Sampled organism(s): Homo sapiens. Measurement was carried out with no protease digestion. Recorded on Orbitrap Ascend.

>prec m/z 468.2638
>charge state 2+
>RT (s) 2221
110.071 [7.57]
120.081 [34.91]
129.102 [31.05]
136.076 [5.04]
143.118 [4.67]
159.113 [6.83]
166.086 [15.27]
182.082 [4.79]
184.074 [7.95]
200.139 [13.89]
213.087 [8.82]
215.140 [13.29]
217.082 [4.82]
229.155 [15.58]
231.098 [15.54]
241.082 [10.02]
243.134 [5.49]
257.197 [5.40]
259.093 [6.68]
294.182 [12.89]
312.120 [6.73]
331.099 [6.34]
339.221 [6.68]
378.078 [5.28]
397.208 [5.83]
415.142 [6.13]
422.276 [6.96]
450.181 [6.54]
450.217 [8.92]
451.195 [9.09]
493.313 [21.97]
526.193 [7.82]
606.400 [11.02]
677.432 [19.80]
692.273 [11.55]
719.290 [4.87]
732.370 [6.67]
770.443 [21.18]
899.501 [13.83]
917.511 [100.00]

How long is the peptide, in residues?
The peptide has 8 residues.

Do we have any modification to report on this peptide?
No, nothing to report.

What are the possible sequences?
#1 EEALAKKF (prob. 99%)

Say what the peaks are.
120.081: imm F
166.086: y1
231.098: a2
241.082: b2-18
259.093: b2
294.182: y2
312.120: b3-18
339.221: y6^2+
422.276: y3
493.313: y4
606.400: y5
677.432: y6
770.443: b7

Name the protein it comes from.
Tripartite motif-containing protein 14 (TRIM14, Q14142), residues 125 to 132.

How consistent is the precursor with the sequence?
Computed m/z 468.2635, giving +0.7 ppm error.

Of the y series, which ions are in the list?
y1, y2, y3, y4, y5 and y6.